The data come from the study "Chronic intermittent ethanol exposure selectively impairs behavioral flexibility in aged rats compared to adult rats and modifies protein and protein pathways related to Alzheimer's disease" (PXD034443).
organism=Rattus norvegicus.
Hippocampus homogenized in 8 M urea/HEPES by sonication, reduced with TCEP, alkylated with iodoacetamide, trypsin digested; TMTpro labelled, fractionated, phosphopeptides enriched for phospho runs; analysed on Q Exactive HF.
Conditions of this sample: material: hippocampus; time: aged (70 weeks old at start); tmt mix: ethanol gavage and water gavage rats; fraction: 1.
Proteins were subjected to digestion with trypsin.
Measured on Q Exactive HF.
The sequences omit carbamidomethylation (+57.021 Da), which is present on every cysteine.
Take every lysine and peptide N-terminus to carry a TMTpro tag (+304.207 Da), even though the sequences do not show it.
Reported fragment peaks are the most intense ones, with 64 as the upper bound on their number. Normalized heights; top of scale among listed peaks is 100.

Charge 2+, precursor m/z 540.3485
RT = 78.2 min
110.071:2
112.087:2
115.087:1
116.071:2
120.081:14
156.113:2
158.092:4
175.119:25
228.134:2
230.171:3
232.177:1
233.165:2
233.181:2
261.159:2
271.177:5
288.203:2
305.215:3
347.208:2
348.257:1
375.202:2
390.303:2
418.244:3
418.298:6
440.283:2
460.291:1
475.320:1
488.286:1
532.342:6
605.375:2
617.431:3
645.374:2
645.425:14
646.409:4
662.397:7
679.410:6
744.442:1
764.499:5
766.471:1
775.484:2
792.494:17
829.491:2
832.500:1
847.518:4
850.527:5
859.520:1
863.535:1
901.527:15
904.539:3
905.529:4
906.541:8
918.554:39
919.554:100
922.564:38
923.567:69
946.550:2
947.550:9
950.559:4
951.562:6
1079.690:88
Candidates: {"LGGLFLR": "toss-up", "IGGLFIR": "toss-up"}
Ion assignments for the leading candidate:
  112.087 R-NH3 immonium
  120.081 F immonium
  158.092 y1-NH3
  175.119 y1
  271.177 y2-NH3
  288.203 y2
  305.215 cleaved tag
  390.303 a1
  418.244 y3-NH3
  418.298 b1
  475.320 b2
  532.342 b3
  605.375 y5
  617.431 a4
  645.374 y6-NH3
  645.425 b4
  662.397 y6
  764.499 a5
  792.494 b5
  1079.690 prec